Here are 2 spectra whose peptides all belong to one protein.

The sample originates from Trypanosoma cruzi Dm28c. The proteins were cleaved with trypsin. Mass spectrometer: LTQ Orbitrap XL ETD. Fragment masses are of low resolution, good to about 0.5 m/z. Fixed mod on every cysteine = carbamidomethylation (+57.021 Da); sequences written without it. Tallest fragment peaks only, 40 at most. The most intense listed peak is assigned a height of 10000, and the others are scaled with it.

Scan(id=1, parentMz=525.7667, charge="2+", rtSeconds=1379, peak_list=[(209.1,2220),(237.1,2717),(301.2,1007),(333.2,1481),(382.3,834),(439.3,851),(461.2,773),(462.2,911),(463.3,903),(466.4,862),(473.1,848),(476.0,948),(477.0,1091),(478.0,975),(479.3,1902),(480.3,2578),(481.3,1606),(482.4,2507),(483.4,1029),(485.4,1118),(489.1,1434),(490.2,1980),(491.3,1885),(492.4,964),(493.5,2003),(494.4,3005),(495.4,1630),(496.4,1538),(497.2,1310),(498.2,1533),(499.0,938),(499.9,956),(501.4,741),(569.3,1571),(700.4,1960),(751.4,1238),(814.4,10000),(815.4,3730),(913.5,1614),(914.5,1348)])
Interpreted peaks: 209.1 (a2), 237.1 (b2), 333.2 (b3-H2O), 482.4 (y4), 483.4 (y4 isotope), 569.3 (y5), 700.4 (y6), 814.4 (y7), 815.4 (y7 isotope), 913.5 (y8)
Putative peptide: HVNMSGHIR - 99%

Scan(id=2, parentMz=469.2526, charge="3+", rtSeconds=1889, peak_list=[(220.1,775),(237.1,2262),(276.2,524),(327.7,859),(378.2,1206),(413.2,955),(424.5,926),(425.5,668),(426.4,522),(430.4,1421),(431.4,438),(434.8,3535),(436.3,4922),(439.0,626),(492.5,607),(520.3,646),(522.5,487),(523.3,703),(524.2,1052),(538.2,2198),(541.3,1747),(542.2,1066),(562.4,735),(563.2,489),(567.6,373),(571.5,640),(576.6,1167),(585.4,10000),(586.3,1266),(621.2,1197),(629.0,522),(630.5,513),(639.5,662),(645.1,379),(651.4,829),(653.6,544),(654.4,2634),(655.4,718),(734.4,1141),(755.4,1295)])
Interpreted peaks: 237.1 (b2), 276.2 (y2), 327.7 (y5^2), 378.2 (y6^2), 413.2 (y3), 424.5 (b8-H2O^2), 434.8 (y7^2), 436.3 (y11^3), 492.5 (y8^2), 520.3 (b5-H2O), 523.3 (y4-H2O), 524.2 (y4-NH3), 538.2 (b5), 541.3 (y4), 585.4 (y10^2), 630.5 (b11^2), 651.4 (b6), 654.4 (y5), 655.4 (y5 isotope), 734.4 (b7-H2O), 755.4 (y6)
Putative peptide: VHSVDLTLQHEK - 99%

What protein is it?
40S ribosomal protein S11 (TCDM_13980, V5BHG4).

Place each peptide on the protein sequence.
VHSVDLTLQHEK (10-21), HVNMSGHIR (40-48).

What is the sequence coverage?
The peptides include 21 of the 173 residues of the protein (12%).